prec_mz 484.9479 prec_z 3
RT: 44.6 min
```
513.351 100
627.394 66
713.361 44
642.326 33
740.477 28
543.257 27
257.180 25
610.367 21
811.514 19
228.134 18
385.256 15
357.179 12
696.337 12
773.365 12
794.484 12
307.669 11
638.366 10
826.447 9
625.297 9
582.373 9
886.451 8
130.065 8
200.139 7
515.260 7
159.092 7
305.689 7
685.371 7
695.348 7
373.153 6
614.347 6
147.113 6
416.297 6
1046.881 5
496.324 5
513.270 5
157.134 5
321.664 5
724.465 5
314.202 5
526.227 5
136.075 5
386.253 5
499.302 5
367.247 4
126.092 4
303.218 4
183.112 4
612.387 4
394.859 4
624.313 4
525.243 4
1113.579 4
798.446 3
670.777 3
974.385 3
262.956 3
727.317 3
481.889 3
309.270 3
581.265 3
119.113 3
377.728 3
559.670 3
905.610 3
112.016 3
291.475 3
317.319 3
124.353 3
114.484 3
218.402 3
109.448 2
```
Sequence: [Acetyl]-KGEWVALNPLRK
Estimated probability: 99%
Mods: acetylation on the N-terminus; Chemical formula: C67H109N19O17; Calculated mass: 1451.8249 Da; Share of listed intensity explained: 74%; Backbone bonds with an ion: 10 of 11; Source protein: Complement factor H (CFH, P08603); Measured neutral mass: 1451.822 Da; Residues whose order the peaks leave open: K1-G2
Assigned peaks: y1 (147.113), y2 (303.218), y3 (416.297), y4 (513.351), y4^2 (257.180), y5 (627.394), y5^2 (314.202), y6 (740.477), y7 (811.514), b2 (228.134), b3 (357.179), b4 (543.257), b5 (642.326), b5^2 (321.664), b6 (713.361), b7 (826.447), y4-NH3 (496.324), y5-NH3 (610.367), y5-NH3^2 (305.689), y7-NH3 (794.484), b4-H2O (525.243), b4-NH3 (526.227), b5-H2O (624.313), b5-NH3 (625.297), b6-H2O (695.348), b6-NH3 (696.337), a2 (200.139), a4 (515.260), a6 (685.371), a7 (798.446), internal-PLR (367.247), internal-GEW (373.153), immonium W (159.092)

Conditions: Taxonomy: Homo sapiens. The digest was prepared with trypsin. The method of fragmentation was HCD.